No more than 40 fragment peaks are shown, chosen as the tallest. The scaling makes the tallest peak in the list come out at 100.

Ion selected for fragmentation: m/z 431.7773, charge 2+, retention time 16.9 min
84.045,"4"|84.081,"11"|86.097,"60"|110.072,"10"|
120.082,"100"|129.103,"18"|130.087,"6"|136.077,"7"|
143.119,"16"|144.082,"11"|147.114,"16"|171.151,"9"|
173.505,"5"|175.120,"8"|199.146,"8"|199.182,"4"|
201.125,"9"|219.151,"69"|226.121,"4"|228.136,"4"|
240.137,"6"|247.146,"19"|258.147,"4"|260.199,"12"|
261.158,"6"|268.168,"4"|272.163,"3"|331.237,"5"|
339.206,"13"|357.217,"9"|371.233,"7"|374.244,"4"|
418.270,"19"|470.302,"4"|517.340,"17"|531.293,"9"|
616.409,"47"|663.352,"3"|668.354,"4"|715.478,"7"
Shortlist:
1. FVVVSALK	almost certain, 99%
Modifications: none
Monoisotopic mass: 861.5324 Da
Error: +8.9 ppm
Explained intensity: 80%
Protein: UPF0659 protein YMR090W (YMR090W, Q04304)
Taxon: Saccharomyces cerevisiae
Neutral mass: 861.540 Da
Order not shown by the fragments: none
Annotation: 84.081 is imm(K-NH3); 86.097 is imm(L/I); 120.082 is imm(F); 129.103 is y1-H2O; 130.087 is y1-NH3; 147.114 is y1; 171.151 is internal-VV-CO; 199.146 is internal-VV; 201.125 is y4-NH3++; 219.151 is a2; 240.137 is internal-VSA-H2O; 247.146 is b2; 258.147 is internal-VSA; 260.199 is y2; 272.163 is internal-SAL; 331.237 is y3; 357.217 is internal-VVSA; 371.233 is internal-VSAL; 418.270 is y4; 517.340 is y5; 616.409 is y6; 715.478 is y7

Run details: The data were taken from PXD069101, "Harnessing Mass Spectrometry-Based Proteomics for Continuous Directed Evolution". Taxon: Saccharomyces cerevisiae. Sample details: method: nano C18 LC, Orbitrap Fusion DDA, label-free. The digestion used trypsin. Fragmented by HCD.